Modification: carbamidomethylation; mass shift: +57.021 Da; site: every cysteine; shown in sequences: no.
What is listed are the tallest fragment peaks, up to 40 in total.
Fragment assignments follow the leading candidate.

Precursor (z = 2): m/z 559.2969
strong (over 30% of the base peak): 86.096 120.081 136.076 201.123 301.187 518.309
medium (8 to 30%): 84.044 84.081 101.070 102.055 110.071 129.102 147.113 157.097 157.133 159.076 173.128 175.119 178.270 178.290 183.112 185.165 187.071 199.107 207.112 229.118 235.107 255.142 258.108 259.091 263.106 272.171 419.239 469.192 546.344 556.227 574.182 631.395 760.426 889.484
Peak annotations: 175.119 = y1 +R; 272.171 = y2 +P; 419.239 = y3 +F; 518.309 = y4 +V; 631.395 = y5 +I; 889.484 = y7 +EE; 229.118 = b2 +EV; 255.142 = y2-NH3; 469.192 = b4-H2O; 102.055 = a1; 201.123 = a2; 259.091 = internal EE; 84.044 = imm E-H2O; 86.096 = imm L/I; 120.081 = imm F
Top hit: EVEEIVFPR
Match probability: 0.99
Lower-ranked matches: none
Modifications: none
Formula: C51H80N12O16
Monoisotopic mass: 1116.5815 Da
Mass error: -2.0 ppm
Share of listed intensity explained: 47%
Protein: Cadherin-2 (CDH2, P19022)
Protein positions: 137-145
Neutral mass: 1116.579 Da

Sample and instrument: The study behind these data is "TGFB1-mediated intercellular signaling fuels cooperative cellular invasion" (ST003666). In terms of species, the sample is from Homo sapiens. Peptides were generated by digestion with trypsin. The peptide ions were fragmented by HCD; the mass spectrometer was Thermo Orbitrap Fusion Lumos Tribrid.